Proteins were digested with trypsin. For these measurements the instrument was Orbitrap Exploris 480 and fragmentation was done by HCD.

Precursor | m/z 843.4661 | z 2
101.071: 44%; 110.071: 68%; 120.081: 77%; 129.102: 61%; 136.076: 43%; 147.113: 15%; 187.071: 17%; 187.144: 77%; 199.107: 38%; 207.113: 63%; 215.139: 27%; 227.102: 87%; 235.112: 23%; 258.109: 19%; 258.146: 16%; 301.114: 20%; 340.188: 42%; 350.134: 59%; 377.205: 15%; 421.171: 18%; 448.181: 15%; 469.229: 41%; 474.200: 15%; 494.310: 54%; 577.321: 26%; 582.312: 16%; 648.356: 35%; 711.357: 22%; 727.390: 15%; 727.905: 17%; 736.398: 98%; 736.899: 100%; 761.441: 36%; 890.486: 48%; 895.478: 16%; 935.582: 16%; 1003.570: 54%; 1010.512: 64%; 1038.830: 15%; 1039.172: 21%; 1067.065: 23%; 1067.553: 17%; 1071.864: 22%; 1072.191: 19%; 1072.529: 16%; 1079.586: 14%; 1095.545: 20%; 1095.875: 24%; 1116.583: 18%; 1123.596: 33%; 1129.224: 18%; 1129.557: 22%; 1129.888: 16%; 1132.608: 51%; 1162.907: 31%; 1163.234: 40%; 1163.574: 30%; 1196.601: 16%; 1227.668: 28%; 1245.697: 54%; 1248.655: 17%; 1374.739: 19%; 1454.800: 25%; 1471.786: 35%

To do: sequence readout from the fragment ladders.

Charge 2+ and m/z 843.4661 put the neutral mass of the precursor at 1684.918 Da.

y ions in order from the C-terminus, measured from water plus a proton (19.018):
y1 147.113: +128.095 = K
y3 377.205: +230.092 = maybe E + T, or M + V; order not shown
y5 577.321: +200.116 = maybe L/I + S, or T + V; order not shown
y6 648.356: +71.035 = A
y7 761.441: +113.085 = L/I
y8 890.486: +129.045 = E
y9 1003.570: +113.084 = L/I
y10 1132.608: +129.038 = E
y11 1245.697: +113.089 = L/I
y12 1374.739: +129.042 = E
y13 1471.786: +97.047 = P
Last y ion to whole peptide (MH+): 214.14 = maybe L/I + T; order not shown

What the steps support is (214.14 Da)PELELELA(200.116 Da)(230.092 Da)K; they leave the rest open. L = Leu or Ile.

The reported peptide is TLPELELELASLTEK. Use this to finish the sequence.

Gap 214.14 -> TL (214.132)
Gap 200.116 -> SL (200.116)
Gap 230.092 -> TE (230.090)
The whole peptide comes to 1684.913 Da, against 1684.918 measured.

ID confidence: confident, 99%
Ions assigned:
129.102  y_1-H2O
147.113  y_1
187.144  a_2
215.139  b_2
258.146  y_2-H2O
340.188  internal-LPE
377.205  y_3
469.229  internal-PELE
577.321  y_5
582.312  internal-PELEL
648.356  y_6
711.357  internal-PELELE
727.390  y_13-H2O 2+
736.398  y_13 2+
736.899  y_13 2+ 13C
761.441  y_7
890.486  y_8
1003.570  y_9
1132.608  y_10
1245.697  y_11
1374.739  y_12
1471.786  y_13